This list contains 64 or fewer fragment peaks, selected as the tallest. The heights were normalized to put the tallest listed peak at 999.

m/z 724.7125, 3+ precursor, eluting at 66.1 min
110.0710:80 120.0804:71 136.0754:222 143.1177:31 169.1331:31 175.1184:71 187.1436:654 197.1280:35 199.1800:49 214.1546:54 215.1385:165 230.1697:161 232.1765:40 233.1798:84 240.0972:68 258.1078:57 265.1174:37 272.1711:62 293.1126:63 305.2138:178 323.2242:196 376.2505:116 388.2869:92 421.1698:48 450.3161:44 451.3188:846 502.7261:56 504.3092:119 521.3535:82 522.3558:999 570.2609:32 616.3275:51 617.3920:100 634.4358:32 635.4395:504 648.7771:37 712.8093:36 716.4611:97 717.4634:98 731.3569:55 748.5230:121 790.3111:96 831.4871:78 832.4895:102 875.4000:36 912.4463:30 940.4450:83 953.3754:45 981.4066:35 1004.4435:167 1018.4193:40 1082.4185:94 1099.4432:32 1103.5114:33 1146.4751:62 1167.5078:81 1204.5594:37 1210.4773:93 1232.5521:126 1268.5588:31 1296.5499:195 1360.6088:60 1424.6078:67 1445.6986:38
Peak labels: 136.0754 (immonium Y), 187.1436 (a2), 197.1280 (b2-H2O), 215.1385 (b2), 240.0972 (QE-H2O internal), 258.1078 (QE internal), 265.1174 (EY-CO internal), 293.1126 (EY internal), 305.2138 (whole tag), 421.1698 (QEY internal), 451.3188 (y1), 502.7261 (b8++), 522.3558 (y2), 635.4395 (y3), 648.7771 (b10++), 712.8093 (b11++), 748.5230 (y4), 875.4000 (b7), 940.4450 (b8-CH4SO), 1004.4435 (b8), 1103.5114 (b9-CH4SO), 1167.5078 (b9), 1232.5521 (b10-CH4SO), 1268.5588 (a10), 1296.5499 (b10), 1360.6088 (b11-CH4SO), 1424.6078 (b11)
Ranked matches: {"TLNDM[+15.9949]RQEYEQLIAK[+304.2071]": 0.99}
Calculated mass: 2171.1217 Da | Precursor error: -2.8 ppm | Backbone bonds with an ion: 9 of 14 | Source protein: Keratin, type I cytoskeletal 9 (KRT9, P35527) | Organism: Homo sapiens | Measured neutral mass: 2171.116 Da

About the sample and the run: Source species: Homo sapiens. Proteolysis: trypsin. Fragmentation by HCD; spectra measured on Orbitrap Exploris 480.